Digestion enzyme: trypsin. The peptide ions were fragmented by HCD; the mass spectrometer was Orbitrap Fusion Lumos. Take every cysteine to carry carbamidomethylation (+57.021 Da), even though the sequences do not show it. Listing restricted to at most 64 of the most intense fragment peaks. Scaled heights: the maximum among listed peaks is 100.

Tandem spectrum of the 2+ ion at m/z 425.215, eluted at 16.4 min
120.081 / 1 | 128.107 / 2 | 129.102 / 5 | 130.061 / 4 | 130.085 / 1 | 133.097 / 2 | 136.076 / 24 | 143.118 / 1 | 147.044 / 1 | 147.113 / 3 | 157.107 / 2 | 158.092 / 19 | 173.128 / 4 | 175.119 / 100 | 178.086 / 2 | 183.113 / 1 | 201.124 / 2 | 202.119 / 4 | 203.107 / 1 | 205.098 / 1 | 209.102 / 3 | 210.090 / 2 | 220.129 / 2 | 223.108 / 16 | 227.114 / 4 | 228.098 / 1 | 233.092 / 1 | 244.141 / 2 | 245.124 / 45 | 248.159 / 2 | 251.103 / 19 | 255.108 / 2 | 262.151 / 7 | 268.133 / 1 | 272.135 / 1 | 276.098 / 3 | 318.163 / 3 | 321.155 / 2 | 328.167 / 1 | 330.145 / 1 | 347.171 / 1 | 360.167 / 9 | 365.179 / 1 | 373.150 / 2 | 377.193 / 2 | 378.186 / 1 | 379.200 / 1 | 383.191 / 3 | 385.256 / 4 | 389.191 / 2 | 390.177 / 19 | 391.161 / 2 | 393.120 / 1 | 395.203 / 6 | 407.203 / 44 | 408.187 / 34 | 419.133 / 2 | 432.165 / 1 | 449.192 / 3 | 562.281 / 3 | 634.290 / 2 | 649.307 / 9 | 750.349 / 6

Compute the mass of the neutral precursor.
848.415 Da, obtained as 2 × (m/z − 1.00728).

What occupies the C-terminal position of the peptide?
Arginine (R).

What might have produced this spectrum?
VTSLCNR - 95%

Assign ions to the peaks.
157.107 (y1-H2O+), 158.092 (y1-NH3+), 173.128 (a2+), 175.119 (y1+), 183.113 (b2-H2O+), 201.124 (b2+), 272.135 (y2-NH3+), 432.165 (y3-NH3+), 449.192 (y3+), 562.281 (y4+), 649.307 (y5+), 750.349 (y6+)

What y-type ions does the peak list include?
y1, y3, y4, y5 and y6.